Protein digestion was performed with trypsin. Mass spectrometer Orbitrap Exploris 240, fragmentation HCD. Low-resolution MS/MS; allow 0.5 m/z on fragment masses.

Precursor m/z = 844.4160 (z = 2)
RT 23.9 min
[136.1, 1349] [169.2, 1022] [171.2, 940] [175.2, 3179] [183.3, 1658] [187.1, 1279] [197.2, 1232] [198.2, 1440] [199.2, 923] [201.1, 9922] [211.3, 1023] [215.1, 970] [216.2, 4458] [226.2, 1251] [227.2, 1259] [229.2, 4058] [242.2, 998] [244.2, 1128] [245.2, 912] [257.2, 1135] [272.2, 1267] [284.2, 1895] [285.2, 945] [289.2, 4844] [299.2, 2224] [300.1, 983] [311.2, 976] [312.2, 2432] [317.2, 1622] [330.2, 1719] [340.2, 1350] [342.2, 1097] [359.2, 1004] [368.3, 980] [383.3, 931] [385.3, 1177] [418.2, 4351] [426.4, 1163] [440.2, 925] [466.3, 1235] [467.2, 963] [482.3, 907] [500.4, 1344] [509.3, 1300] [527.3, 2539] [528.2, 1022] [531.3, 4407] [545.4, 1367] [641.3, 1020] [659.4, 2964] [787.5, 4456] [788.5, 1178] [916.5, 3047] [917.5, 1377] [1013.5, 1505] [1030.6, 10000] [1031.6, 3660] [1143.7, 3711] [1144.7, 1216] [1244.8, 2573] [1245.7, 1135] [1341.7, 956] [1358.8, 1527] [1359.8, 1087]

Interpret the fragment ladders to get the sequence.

The precursor has m/z 844.4160 and charge 2+, which gives a neutral mass of 1686.817 Da.

y fragments, read from the C-terminus, starting with one water and one proton (19.018):
y1 175.2: +156.2 = R
y2 289.2: +114.0 = N
y3 418.2: +129.0 = E
y4 531.3: +113.1 = L/I
y5 659.4: +128.1 = K/Q
y6 787.5: +128.1 = K/Q
y7 916.5: +129.0 = E
y8 1030.6: +114.1 = N
y9 1143.7: +113.1 = L/I
y10 1244.8: +101.1 = T
y11 1358.8: +114.0 = N
Intact peptide (MH+) less the final y ion: 329.0 = an unassigned stretch

Reading the b ions from the N-terminus, with a proton (1.007) as the start:
b2 229.2: +228.2 = maybe D + L/I, or E + V, or M + P, or N + N; order not shown
b3 330.2: +101.0 = T
b5 545.4: +215.2 = maybe K/Q + S, or N + T; order not shown

These singly charged ions give only part of the sequence: (228.2 Da)TNTLNE(K/Q)(K/Q)LENR. Each L may be isoleucine.

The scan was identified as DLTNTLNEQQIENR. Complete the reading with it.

DL accounts for the 228.2 gap (calc. 228.111).
Calculated mass 1686.817 Da; observed 1686.817 Da.

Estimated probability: 0.99
Fragment annotation: 1030.6 (y8); 201.1 (a2); 289.2 (y2); 787.5 (y6); 531.3 (y4); 418.2 (y3); 229.2 (b2); 1143.7 (y9); 1031.6 (y8 isotope); 175.2 (y1); 916.5 (y7); 659.4 (y5); 1244.8 (y10); 527.3 (b5-18); 312.2 (b3-18); 330.2 (b3); 1358.8 (y11); 1013.5 (y8-17); 917.5 (y7 isotope); 545.4 (b5); 272.2 (y2-17); 1144.7 (y9 isotope); 788.5 (y6 isotope); 1245.7 (y10 isotope); 1359.8 (y11 isotope); 211.3 (b2-18); 641.3 (b6-17); 1341.7 (y11-17)